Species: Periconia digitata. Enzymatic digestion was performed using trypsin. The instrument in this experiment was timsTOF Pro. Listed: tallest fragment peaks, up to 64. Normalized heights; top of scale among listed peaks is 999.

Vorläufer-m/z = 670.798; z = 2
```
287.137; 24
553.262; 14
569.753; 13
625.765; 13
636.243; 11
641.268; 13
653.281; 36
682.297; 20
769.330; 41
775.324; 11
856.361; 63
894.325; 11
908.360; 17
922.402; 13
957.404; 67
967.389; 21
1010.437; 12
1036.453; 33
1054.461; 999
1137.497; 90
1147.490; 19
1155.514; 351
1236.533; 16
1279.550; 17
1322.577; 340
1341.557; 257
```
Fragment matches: 553.262 y5 | 682.297 y6 | 769.330 y7 | 856.361 y8 | 957.404 y9 | 1054.461 y10 | 1155.514 y11 | 287.137 b3 | 1036.453 y10-H2O | 1137.497 y11-H2O | 569.753 y11-NH3++
Possible identities:
1. NATPTSSEGSFDK: 0.99
Molecular formula: C55H85N15O24
Calculated monoisotopic mass: 1339.5892 Da
Share of listed intensity explained: 68%
Cleavages seen: 7 of 12
Source protein: Zinc finger CHCC-type domain-containing protein (PDIGIT_LOCUS2939, A0A9W4U601)
Specificity: one end was not made by the enzyme